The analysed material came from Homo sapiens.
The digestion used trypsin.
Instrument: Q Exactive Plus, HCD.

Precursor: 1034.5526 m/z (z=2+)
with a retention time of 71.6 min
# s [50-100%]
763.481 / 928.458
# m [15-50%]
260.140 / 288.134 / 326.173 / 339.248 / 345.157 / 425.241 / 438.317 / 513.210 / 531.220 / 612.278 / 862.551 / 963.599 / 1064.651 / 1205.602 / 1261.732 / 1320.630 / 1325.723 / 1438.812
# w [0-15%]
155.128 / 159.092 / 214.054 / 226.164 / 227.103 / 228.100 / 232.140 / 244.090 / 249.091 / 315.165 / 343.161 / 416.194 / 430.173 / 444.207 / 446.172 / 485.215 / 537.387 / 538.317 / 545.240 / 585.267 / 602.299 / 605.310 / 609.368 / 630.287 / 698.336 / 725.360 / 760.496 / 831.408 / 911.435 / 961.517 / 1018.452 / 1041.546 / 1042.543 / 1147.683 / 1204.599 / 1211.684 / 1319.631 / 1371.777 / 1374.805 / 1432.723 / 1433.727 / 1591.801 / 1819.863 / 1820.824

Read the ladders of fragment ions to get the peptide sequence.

Precursor m/z = 1034.5526, charge = 2+, neutral mass = 2067.091 Da.

y series, read from the C-terminus, starting from water plus a proton (19.018):
y1 155.128: +136.110 = K(+8.01)
y2 226.164: +71.036 = A
y3 339.248: +113.084 = L/I
y4 438.317: +99.069 = V
y5 537.387: +99.070 = V
y7 763.481: +226.094 = a gap consistent with E + P
y8 862.551: +99.070 = V
y9 963.599: +101.048 = T
y10 1064.651: +101.052 = T
y11 1211.684: +147.033 = M(+15.99)
y12 1325.723: +114.039 = N
y13 1438.812: +113.089 = L/I
Delta (MH+ - last y): 629.29 = an unresolved gap

The b series is read from the N-terminus and starts from a proton (1.007):
b2 288.134: +287.127 = a gap consistent with M + R, or T + W
b3 345.157: +57.023 = G
b4 416.194: +71.037 = A
b5 531.220: +115.026 = D
b6 630.287: +99.067 = V

Sequence with mass gaps: {287.127}GADVLNM(ox)TTV{226.094}VVLAK(+8). Each L may be isoleucine.

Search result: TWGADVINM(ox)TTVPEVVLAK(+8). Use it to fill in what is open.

Gap 287.127 -> TW (287.127)
Gap 226.094 -> PE (226.095)
Peptide mass: 2067.080 Da (calculated).

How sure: 99%
Assigned peaks:
155.128,y(1)+
226.164,y(2)+
339.248,y(3)+
438.317,y(4)+
537.387,y(5)+
763.481,y(7)+
862.551,y(8)+
963.599,y(9)+
1064.651,y(10)+
1211.684,y(11)+
1325.723,y(12)+
1438.812,y(13)+
288.134,b(2)+
345.157,b(3)+
416.194,b(4)+
531.220,b(5)+
630.287,b(6)+
1147.683,y(11)-CH4SO+
1261.732,y(12)-CH4SO+
1374.805,y(13)-CH4SO+
513.210,b(5)-H2O+
612.278,b(6)-H2O+
725.360,b(7)-H2O+
260.140,a(2)+
602.299,a(6)+
227.103,internal-PE
249.091,internal-M(ox)T
326.173,internal-VPE
343.161,internal-GADV
425.241,internal-VPEV
430.173,internal-WGAD
159.092,immonium W